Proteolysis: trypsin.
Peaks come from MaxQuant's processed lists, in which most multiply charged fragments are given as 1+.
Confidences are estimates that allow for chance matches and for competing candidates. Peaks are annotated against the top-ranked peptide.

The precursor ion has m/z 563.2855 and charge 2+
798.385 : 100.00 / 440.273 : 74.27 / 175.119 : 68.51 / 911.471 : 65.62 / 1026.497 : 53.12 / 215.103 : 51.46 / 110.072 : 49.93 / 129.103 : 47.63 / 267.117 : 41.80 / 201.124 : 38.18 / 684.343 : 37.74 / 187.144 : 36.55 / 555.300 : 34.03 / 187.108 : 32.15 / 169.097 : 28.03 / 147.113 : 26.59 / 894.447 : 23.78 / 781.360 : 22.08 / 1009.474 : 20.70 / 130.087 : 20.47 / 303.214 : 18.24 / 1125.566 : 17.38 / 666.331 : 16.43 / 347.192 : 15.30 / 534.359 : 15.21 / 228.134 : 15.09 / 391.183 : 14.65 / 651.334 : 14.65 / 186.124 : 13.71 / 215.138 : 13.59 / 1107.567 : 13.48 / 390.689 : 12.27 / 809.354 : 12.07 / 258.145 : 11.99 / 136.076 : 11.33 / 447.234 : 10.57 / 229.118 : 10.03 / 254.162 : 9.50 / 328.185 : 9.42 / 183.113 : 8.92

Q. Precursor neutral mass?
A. From (m/z − 1.00728) × 2 we get 1124.556 Da.

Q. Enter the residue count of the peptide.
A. Residues: 9.

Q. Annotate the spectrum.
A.
- H immonium, 110.072
- y1, 175.119
- a2, 187.108
- int(DL-28), 201.124
- b2, 215.103
- int(LN), 228.134
- int(DL), 229.118
- y2, 303.214
- b3, 328.185
- y6-18^2, 390.689
- y6-17^2, 391.183
- y3, 440.273
- y7-18^2, 447.234
- y4, 555.300
- y5-18, 666.331
- y5, 684.343
- y6-17, 781.360
- y6, 798.385
- y7-17, 894.447
- y7, 911.471
- y8-17, 1009.474
- y8, 1026.497
- p, 1125.566

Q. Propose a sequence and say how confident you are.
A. VDLNEDHKR, 99%